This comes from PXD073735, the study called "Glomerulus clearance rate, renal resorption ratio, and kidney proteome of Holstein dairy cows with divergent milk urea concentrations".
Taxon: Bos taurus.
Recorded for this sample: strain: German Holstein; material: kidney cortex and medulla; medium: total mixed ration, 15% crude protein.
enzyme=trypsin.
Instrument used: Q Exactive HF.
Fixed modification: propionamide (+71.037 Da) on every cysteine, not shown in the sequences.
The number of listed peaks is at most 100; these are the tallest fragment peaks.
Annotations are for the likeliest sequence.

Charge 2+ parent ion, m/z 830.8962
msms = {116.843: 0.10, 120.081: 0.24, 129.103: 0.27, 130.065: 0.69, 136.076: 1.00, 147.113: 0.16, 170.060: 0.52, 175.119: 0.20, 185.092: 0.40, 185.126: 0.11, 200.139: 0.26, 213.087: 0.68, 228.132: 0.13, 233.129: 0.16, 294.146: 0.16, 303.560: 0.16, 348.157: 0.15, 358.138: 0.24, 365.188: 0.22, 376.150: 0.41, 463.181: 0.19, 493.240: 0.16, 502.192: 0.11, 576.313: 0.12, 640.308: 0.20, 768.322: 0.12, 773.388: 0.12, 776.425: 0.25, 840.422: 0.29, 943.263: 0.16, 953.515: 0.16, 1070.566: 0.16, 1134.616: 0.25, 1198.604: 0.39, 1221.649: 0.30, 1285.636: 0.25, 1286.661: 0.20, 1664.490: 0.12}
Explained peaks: 147.113 -> y1, 294.146 -> y2, 365.188 -> y3, 493.240 -> y4, 640.308 -> y5, 840.422 -> y7, 953.515 -> y8, 1198.604 -> y11, 1285.636 -> y12, 773.388 -> y14²⁺, 213.087 -> b2, 376.150 -> b3, 463.181 -> b4, 129.103 -> y1-H2O, 576.313 -> y5-CH4SO, 776.425 -> y7-CH4SO, 1134.616 -> y11-CH4SO, 1221.649 -> y12-CH4SO, 358.138 -> b3-H2O, 502.192 -> b5-H2O, 185.092 -> a2, 348.157 -> a3, 120.081 -> imm F, 136.076 -> imm Y
Potential peptides:
  DPYSGSTISLFQAM[Oxidation]K 0.99
Formula: C73H113N17O25S | Calculated mass: 1659.7814 Da | Backbone bonds with an ion: 11 of 14 | Protein: Plectin (PLEC, A0A3Q1MRS3) | Position in protein: 3603-3617 | Precursor neutral mass: 1659.778 Da